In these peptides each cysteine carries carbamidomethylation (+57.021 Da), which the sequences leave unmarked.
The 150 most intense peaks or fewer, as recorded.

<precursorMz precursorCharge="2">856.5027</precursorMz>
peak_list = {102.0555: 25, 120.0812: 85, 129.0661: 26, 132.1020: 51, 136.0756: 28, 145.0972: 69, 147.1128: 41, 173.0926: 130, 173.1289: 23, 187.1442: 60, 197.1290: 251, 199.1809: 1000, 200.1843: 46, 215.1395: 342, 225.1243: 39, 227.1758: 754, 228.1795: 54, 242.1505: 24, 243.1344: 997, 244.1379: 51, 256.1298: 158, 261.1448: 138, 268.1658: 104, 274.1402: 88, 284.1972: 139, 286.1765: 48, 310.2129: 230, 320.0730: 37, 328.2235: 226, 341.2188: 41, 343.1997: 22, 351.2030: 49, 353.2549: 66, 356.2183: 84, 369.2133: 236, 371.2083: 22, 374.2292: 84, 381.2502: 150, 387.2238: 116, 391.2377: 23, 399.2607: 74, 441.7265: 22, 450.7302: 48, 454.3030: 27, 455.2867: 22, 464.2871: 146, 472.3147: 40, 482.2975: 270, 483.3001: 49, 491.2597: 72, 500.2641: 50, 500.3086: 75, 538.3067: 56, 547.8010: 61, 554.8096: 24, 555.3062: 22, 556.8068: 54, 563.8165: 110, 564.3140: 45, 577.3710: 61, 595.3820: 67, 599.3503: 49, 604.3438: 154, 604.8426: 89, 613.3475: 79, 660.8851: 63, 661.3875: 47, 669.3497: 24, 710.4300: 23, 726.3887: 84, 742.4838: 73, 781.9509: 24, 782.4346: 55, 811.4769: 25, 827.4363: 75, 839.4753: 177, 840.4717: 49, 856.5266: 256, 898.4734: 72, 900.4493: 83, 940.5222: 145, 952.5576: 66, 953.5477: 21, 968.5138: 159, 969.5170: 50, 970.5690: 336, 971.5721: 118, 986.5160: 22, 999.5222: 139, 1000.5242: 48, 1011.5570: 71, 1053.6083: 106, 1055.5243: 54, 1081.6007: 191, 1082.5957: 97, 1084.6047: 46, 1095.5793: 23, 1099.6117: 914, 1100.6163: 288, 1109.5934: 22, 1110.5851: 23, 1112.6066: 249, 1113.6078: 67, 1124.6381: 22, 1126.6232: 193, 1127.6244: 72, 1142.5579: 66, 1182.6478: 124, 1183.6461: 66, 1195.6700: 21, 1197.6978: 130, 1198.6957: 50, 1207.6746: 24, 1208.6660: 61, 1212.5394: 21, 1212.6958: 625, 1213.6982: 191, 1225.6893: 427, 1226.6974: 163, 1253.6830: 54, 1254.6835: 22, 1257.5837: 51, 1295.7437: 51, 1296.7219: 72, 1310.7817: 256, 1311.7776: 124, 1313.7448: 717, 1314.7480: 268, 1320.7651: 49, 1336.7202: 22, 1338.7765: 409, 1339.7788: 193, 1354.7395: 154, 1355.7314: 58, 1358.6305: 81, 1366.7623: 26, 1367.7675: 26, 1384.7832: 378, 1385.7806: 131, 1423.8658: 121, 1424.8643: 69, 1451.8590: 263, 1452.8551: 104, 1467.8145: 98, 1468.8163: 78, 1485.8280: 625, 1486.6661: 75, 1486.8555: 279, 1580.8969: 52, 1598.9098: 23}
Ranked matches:
1) ILTATIENNRVILEI, almost certain
Bonds covered: 13 of 14
From protein: Keratin, type I cytoskeletal 13 (KRT13, P13646)
Location: 166-180
Species: Homo sapiens
Precursor neutral mass: 1710.991 Da
Assigned peaks: 102.06 (immonium E) | 132.10 (y1) | 145.10 (TA-CO internal) | 173.09 (TA internal) | 187.14 (LT-CO internal) | 197.13 (LT-H2O internal) | 199.18 (a2) | 200.18 (a2 M+1) | 215.14 (LT internal) | 227.18 (b2) | 228.18 (b2 M+1) | 243.13 (y2-H2O) | 244.14 (y2-H2O M+1) | 256.13 (TAT-H2O internal) | 261.14 (y2) | 268.17 (LTA-H2O internal) | 274.14 (TAT internal) | 286.18 (LTA internal) | 310.21 (b3-H2O) | 328.22 (b3) | 356.22 (y3-H2O) | 374.23 (y3) | 381.25 (b4-H2O) | 387.22 (LTAT internal) | 399.26 (b4) | 455.29 (VILE internal) | 472.31 (a5) | 482.30 (b5-H2O) | 483.30 (b5-H2O M+1) | 500.31 (b5) | 554.81 (b10-H2O++) | 555.31 (b10-H2O++ M+1) | 563.82 (b10++) | 564.31 (b10++ M+1) | 595.38 (b6-H2O) | 604.34 (b11-H2O++) | 604.84 (b11-H2O++ M+1) | 613.35 (b11++) | 660.89 (b12-H2O++) | 661.39 (b12-H2O++ M+1) | 742.48 (y6) | 781.95 (b14-H2O++) | 782.43 (b14-NH3++) | 952.56 (y8-H2O) | 953.55 (y8-NH3) | 970.57 (y8) | 971.57 (y8 M+1) | 1081.60 (y9-H2O) | 1082.60 (y9-H2O M+1) | 1099.61 (y9) | 1100.62 (y9 M+1) | 1109.59 (b10-NH3) | 1126.62 (b10) | 1127.62 (b10 M+1) | 1195.67 (y10-NH3) | 1197.70 (a11) | 1198.70 (a11 M+1) | 1207.67 (b11-H2O) | 1208.67 (b11-NH3) | 1212.70 (y10) | 1213.70 (y10 M+1) | 1225.69 (b11) | 1226.70 (b11 M+1) | 1295.74 (y11-H2O) | 1296.72 (y11-NH3) | 1310.78 (a12) | 1311.78 (a12 M+1) | 1313.74 (y11) | 1314.75 (y11 M+1) | 1320.77 (b12-H2O) | 1338.78 (b12) | 1339.78 (b12 M+1) | 1366.76 (y12-H2O) | 1367.77 (y12-H2O M+1) | 1384.78 (y12) | 1385.78 (y12 M+1) | 1423.87 (a13) | 1424.86 (a13 M+1) | 1451.86 (b13) | 1452.86 (b13 M+1) | 1467.81 (y13-H2O) | 1468.82 (y13-H2O M+1) | 1485.83 (y13) | 1580.90 (b14) | 1598.91 (y14)

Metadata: The sample was sourced from Homo sapiens. Sample conditions: material: stimulated saliva; extract: LysC and trypsin digest; method: nano-LC C18 reversed phase, Q Exactive HF, top12 DDA HCD. The experiment used HCD for fragmentation.